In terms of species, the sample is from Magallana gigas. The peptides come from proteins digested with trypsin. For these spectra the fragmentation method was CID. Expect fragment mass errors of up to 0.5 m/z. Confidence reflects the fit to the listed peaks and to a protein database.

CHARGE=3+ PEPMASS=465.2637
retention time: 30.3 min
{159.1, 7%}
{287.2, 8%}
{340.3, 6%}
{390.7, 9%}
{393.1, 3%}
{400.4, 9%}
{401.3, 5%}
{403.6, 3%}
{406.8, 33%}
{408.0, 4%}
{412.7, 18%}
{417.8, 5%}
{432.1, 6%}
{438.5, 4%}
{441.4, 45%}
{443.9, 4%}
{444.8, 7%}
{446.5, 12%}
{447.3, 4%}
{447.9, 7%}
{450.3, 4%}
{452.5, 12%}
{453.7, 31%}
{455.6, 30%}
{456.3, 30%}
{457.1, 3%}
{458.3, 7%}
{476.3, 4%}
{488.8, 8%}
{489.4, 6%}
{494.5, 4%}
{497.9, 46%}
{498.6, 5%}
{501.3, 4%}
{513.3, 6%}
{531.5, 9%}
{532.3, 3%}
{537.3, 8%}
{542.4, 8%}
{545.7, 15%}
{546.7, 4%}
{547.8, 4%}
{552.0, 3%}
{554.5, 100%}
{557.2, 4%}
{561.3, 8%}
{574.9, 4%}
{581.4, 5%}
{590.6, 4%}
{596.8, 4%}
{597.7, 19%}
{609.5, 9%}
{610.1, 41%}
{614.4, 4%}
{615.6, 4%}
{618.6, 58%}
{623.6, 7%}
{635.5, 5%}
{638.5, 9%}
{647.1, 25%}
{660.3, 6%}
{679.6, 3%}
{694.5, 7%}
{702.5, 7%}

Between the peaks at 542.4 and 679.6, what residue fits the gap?
Taking the difference yields 137.2, in agreement with histidine (H), residue mass 137.1.

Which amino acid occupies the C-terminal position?
Lysine, symbol K.

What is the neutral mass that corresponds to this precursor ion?
The m/z less the proton mass (1.00728), all multiplied by 3, is 1392.769 Da.

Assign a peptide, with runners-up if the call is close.
TGQLLTTHPNIAK [0.99]

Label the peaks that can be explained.
554.5 is y(10)(2+) | 618.6 is y(11)(2+) | 497.9 is y(9)(2+) | 441.4 is y(8)(2+) | 647.1 is y(12)(2+) | 412.7 is y(11)(3+) | 545.7 is y(10)-H2O(2+) | 400.4 is b(4) | 609.5 is y(11)-H2O(2+) | 390.7 is y(7)(2+) | 287.2 is b(3) | 542.4 is y(5) | 159.1 is b(2) | 513.3 is b(5) | 614.4 is b(6) | 679.6 is y(6)

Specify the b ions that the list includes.
b2, b3, b4, b5 and b6.